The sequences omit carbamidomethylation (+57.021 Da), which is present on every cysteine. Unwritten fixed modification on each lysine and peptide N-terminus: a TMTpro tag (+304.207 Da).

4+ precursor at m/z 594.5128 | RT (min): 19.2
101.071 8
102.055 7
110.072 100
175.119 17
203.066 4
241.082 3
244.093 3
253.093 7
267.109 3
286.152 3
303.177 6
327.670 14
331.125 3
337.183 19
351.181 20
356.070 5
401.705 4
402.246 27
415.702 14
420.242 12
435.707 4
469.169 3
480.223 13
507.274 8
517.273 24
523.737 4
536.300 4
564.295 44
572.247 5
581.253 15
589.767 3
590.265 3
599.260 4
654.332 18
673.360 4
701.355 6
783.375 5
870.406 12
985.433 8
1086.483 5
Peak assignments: {"y1+ +R": 175.119, "y2+ +Q": 303.177, "y3+ +V": 402.246, "y4+ +D": 517.273, "y5+ +H": 654.332, "y5++": 327.670, "y6+ +E": 783.375, "y7+ +S": 870.406, "y7++": 435.707, "y8+ +D": 985.433, "y9+ +T": 1086.483, "b1+ +D": 420.242, "b2+ +S": 507.274, "b3+ +G": 564.295, "b4+ +H": 701.355, "b4++": 351.181, "b5++ +E": 415.702, "b6++ +E": 480.223, "b7++ +S": 523.737, "b8++ +D": 581.253, "y2-NH3+": 286.152, "y10-NH3++": 599.260, "b8-H2O++": 572.247, "a3+": 536.300, "a4+": 673.360, "internal-SD": 203.066, "internal-DQ": 244.093, "internal-HD": 253.093, "internal-HE": 267.109, "internal-SDQ": 331.125, "internal-DSEH": 469.169, "immonium Q": 101.071, "immonium E": 102.055, "immonium H": 110.072}
Match: DSGHEESDQTDSEHDVQR (secure)
Formula: C87[13C]7H144N28[15N]2O42; Theoretical neutral mass: 2374.0230 Da; Mass error: -0.4 ppm; Matched intensity: 92%; Cleavages seen: 17 of 17; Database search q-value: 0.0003; Residues the ladder does not order: none

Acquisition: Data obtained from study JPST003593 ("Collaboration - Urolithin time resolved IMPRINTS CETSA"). Sample species: Homo sapiens. Recorded for this sample: strain: HEK293; material: cells; fraction: 8. The sample was digested using trypsin. The instrument was Q Exactive, and the fragmentation method was HCD.